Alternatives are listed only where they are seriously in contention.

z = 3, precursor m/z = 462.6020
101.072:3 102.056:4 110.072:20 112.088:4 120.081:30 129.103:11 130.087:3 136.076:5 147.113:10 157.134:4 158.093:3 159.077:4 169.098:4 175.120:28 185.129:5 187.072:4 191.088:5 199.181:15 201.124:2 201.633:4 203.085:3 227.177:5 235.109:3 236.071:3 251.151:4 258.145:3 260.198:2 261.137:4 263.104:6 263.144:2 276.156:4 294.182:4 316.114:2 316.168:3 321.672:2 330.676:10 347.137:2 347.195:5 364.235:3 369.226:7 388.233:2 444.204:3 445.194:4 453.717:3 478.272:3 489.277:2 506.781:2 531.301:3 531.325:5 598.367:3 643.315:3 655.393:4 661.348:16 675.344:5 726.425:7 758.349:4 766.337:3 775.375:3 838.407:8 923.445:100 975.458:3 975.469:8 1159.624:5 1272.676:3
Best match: ILFGTQAGTKPPR
Certainty: 99%
Error: +1.1 ppm
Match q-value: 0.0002
Observed mass: 1384.784 Da
Residues the ladder does not order: T5-Q6, T9-K10
Marked peaks: 175.120 [y1 +R], 369.226 [y3 +PP], 598.367 [y5 +TK], 655.393 [y6 +G], 726.425 [y7 +A], 478.272 [y9++ +TQ], 506.781 [y10++ +G], 1159.624 [y11 +F], 227.177 [b2 +IL], 158.093 [y1-NH3], 199.181 [a2], 101.072 [Q immonium], 112.088 [R-NH3 immonium], 120.081 [F immonium]

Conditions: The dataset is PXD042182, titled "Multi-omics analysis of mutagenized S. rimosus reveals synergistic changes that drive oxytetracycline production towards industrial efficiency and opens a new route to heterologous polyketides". Source species: Streptomyces rimosus subsp. rimosus. Sample conditions: material: cells. Protein digestion was performed with trypsin. Mass spectrometer: Q Exactive HF. Multiply charged fragments may be listed at their singly charged m/z, since the data were charge-deconvoluted.